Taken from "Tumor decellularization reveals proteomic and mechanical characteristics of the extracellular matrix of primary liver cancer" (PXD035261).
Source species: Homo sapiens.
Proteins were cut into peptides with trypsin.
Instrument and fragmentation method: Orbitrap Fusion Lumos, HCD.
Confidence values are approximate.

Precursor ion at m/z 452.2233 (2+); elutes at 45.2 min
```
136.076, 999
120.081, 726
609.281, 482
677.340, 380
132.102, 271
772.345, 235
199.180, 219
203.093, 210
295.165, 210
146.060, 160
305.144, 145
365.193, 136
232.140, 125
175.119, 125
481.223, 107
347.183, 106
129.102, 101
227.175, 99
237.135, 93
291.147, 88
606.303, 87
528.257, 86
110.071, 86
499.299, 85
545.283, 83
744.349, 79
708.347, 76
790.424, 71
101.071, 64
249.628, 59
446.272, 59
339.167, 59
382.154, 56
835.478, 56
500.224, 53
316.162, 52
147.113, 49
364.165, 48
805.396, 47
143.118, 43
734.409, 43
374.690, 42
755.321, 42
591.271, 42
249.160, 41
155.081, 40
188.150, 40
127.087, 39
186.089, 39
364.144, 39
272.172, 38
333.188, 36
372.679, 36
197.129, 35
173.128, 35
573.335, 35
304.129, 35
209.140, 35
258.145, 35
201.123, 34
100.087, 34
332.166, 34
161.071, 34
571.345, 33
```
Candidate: M[Oxidation]PHVQYI (uncertain, 55%); alternatively MP[Oxidation]HVQYI (outside chance, 35%)
Too few site-determining ions to place the modification firmly.
Source protein: Metalloproteinase inhibitor 3 (TIMP3, P35625)
Position in protein: 76-82
Precursor neutral mass: 902.432 Da
Marked peaks, assuming the first: {"immonium Q": 101.071, "immonium H": 110.071, "y1": 132.102, "immonium Y": 136.076, "y2": 295.165, "b5 2+": 305.144, "b3-H2O": 364.144, "internal-HVQ": 365.193, "b3": 382.154, "b4": 481.223, "internal-HVQY": 528.257, "b5-CH4SO": 545.283, "b5-H2O": 591.271, "b5": 609.281, "b6-CH4SO": 708.347, "a6": 744.349, "b6-NH3": 755.321, "b6": 772.345}